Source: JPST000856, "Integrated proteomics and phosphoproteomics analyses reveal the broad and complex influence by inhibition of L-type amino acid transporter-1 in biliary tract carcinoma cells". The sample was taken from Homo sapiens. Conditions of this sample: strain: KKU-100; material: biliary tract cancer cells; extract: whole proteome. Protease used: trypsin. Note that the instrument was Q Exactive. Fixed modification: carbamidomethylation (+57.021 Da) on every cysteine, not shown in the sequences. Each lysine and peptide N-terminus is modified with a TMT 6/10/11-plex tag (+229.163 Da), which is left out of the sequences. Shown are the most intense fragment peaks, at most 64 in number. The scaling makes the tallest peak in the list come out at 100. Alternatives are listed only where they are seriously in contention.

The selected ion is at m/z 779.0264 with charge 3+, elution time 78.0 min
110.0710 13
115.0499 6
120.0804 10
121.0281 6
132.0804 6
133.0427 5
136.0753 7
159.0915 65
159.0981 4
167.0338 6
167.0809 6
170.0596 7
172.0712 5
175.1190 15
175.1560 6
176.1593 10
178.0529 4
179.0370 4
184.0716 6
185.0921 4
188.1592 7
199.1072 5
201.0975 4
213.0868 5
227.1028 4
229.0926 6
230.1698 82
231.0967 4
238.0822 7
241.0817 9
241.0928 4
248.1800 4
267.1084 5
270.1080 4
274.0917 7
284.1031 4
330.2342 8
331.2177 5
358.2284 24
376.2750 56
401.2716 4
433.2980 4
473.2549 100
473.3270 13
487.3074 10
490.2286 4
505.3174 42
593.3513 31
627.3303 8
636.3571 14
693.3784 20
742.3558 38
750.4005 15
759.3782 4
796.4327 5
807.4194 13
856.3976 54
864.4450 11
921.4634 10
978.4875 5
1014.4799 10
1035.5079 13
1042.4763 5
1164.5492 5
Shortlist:
  QDPGDNWEEGGGGGGGMEK: high
Modified residues: only the fixed ones; Calculated monoisotopic mass: 2334.0588 Da; Matched intensity: 72%; Cleavages seen: 17 of 18; Protein: Protein CDV3 homolog (CDV3, Q9UKY7); Organism: Homo sapiens
Interpreted peaks: 473.2549 b2 | 230.1698 cleaved tag | 159.0915 immonium W | 376.2750 y1 | 856.3976 b6 | 505.3174 y2 | 742.3558 b5 | 358.2284 b1 | 693.3784 y4 | 750.4005 y5 | 636.3571 y3 | 807.4194 y6 | 1035.5079 y10 | 864.4450 y7 | 921.4634 y8 | 1014.4799 a7 | 487.3074 y2-H2O | 627.3303 b4 | 330.2342 a1 | 115.0499 GG internal | 229.0926 GGGG internal | 978.4875 y9 | 1042.4763 b7 | 1164.5492 y11 | 213.0868 DP internal | 172.0712 GGG internal | 185.0921 DP-CO internal | 270.1080 DPG internal